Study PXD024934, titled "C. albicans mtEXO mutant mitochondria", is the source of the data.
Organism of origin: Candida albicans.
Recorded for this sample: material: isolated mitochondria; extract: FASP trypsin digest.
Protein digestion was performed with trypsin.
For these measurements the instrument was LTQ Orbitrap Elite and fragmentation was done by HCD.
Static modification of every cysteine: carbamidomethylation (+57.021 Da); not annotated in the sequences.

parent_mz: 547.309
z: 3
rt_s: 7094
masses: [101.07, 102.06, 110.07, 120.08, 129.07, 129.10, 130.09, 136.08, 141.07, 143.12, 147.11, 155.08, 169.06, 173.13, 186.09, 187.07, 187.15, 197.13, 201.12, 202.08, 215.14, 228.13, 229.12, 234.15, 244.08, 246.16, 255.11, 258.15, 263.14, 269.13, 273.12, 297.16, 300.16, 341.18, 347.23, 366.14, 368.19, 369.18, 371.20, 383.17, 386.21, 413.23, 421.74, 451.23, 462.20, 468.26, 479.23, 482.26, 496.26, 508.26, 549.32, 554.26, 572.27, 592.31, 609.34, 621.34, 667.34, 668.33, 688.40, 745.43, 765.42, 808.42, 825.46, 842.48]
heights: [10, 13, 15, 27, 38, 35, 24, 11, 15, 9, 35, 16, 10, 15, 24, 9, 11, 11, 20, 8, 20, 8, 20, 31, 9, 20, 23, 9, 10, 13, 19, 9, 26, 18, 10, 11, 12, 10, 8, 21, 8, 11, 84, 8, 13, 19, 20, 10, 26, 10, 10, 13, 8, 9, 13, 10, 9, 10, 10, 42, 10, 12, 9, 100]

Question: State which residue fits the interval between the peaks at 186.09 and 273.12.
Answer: Observed difference: 87.03. Matching residue: serine (S). Residue mass: 87.03.

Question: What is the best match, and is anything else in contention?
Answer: ANSIIDALPGNNLLSK 99%

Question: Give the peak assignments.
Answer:
y8	842.48
y8 2+	421.74
y7	745.43
y1-H2O	129.10
y1	147.11
y2	234.15
internal PGNNL	496.26
internal IDA	300.16
y1-NH3	130.09
b2	186.09
b3-H2O	255.11
internal PGNN	383.17
internal ID	229.12
internal SI	201.12
b3	273.12
internal PG	155.08
internal SI-CO	173.13
internal PGNNLL	609.34
internal PGN	269.13
b4-H2O	368.19
y8-NH3 2+	413.23
y3	347.23
b4-NH3	369.18
y6	688.40
b7-NH3	668.33
b2-NH3	169.06
b5-NH3	482.26
internal DA	187.07
b7-H2O	667.34
y8-NH3	825.46
internal NS	202.08
internal NL	228.13
b4	386.21

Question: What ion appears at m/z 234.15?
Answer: m/z 234.15: y2, the last 2 residues (SK), charge 1+.